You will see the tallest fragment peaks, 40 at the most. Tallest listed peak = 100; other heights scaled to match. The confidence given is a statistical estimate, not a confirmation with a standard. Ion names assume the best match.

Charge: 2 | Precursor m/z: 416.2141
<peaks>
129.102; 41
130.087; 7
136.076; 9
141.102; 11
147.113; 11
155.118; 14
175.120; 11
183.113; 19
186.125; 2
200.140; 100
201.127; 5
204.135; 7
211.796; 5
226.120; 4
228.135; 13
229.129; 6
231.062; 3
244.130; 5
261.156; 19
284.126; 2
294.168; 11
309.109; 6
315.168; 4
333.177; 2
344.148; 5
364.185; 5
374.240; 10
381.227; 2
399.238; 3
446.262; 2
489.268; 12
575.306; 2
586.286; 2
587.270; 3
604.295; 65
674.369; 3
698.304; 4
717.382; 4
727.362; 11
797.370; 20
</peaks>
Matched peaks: 147.113 [y1], 261.156 [y2], 374.240 [y3], 489.268 [y4], 604.295 [y5], 717.382 [y6], 228.135 [b2], 129.102 [y1-H2O], 130.087 [y1-NH3], 244.130 [y2-NH3], 586.286 [y5-H2O], 587.270 [y5-NH3], 200.140 [a2], 315.168 [a3], 231.062 [internal DD], 344.148 [internal IDD]
First choice: NIDDLNK (confident, 99%)
Elemental formula: C34H58N10O14; Bond coverage: 6 of 6; Source protein: Uncharacterized protein YydD (yydD, Q45598); Stretches of unproven order: none

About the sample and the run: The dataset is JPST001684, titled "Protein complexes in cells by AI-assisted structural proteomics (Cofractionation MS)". The sample analysed here came from Bacillus subtilis subsp. subtilis str. 168. The enzyme used for digestion was trypsin. Spectra were acquired on Q Exactive.